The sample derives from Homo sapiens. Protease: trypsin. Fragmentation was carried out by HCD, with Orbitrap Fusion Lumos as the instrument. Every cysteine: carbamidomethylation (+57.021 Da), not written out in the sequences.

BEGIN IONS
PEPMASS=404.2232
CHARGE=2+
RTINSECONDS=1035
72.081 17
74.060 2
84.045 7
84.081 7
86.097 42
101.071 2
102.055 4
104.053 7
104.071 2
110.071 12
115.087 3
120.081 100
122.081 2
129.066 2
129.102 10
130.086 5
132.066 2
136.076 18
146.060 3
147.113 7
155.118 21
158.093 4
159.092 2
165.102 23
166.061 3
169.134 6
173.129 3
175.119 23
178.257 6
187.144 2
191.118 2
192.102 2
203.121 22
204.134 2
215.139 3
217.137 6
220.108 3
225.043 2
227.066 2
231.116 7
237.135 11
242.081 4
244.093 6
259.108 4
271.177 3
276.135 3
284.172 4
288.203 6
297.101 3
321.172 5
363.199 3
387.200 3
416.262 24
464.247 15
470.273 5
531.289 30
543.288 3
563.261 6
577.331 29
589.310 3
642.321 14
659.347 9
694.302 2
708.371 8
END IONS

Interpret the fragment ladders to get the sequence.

Precursor m/z 404.2232, charge 2+, neutral mass 806.432 Da.

y series, read from the C-terminus, beginning at water plus a proton (19.018):
y1 175.119: +156.101 = R
y3 363.199: +188.080 = maybe G + M, or S + T; order not shown
y4 464.247: +101.048 = T
y5 577.331: +113.084 = L/I
y6 708.371: +131.040 = M
MH+ exceeds the last y ion by 99.07, corresponding to V

Putting the steps together: VMLT[188.080]R. This is not a full sequence. Mass does not tell L from I, so L stands for either.

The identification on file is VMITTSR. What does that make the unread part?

Gap 188.080 -> TS (188.080)
Its calculated mass is 806.432 Da, and the precursor gives 806.432.

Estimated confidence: 0.99
Explained peaks:
72.081,imm(V)
74.060,imm(T)
86.097,imm(L/I)
104.053,imm(M)
158.093,y1-NH3
175.119,y1
203.121,a2
231.116,b2
363.199,y3
464.247,y4
577.331,y5
708.371,y6